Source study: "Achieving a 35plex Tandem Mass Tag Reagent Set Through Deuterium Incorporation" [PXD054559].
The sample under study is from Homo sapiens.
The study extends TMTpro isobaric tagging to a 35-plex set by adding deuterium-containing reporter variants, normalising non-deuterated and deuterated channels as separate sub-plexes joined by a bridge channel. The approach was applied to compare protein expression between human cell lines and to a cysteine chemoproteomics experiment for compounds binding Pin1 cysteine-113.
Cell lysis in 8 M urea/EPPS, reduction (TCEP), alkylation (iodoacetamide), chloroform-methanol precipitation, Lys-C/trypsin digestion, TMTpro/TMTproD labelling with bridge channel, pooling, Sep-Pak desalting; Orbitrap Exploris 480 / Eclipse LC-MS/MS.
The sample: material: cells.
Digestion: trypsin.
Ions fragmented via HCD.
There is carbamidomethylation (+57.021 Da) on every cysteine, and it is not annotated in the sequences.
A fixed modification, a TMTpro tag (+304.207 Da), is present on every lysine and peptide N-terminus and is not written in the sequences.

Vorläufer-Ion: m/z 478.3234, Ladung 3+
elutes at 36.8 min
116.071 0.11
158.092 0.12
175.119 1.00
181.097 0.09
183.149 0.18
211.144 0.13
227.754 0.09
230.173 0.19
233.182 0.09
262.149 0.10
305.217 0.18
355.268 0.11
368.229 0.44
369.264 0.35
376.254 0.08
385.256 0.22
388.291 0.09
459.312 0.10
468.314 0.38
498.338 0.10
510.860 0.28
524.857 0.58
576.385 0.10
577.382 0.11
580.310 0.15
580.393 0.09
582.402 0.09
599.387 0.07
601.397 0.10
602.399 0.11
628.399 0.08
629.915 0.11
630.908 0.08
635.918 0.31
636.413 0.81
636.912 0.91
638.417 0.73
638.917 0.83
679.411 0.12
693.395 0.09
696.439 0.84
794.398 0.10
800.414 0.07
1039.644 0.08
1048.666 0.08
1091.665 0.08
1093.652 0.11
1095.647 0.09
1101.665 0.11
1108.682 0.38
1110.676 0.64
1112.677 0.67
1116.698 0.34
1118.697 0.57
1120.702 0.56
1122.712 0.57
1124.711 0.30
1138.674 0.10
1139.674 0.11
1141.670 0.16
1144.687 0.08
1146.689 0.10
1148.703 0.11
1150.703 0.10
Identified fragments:
175.119,y1 +R
385.256,y3 +PL
498.338,y4 +L
599.387,y5 +T
696.439,y6 +P
369.264,b1++ +K
468.314,b3++ +PT
524.857,b4++ +L
629.915,b6++ +PL
158.092,y1-NH3
368.229,y3-NH3
679.411,y6-NH3
459.312,b3-H2O++
305.217,intact tag
Call: KPTLPLR, strong, 95%
Elemental formula: C54[13C]14H119N13[15N]4O15; Precursor mass error: +4.3 ppm; Intensity explained: 28%; Observed mass: 1431.948 Da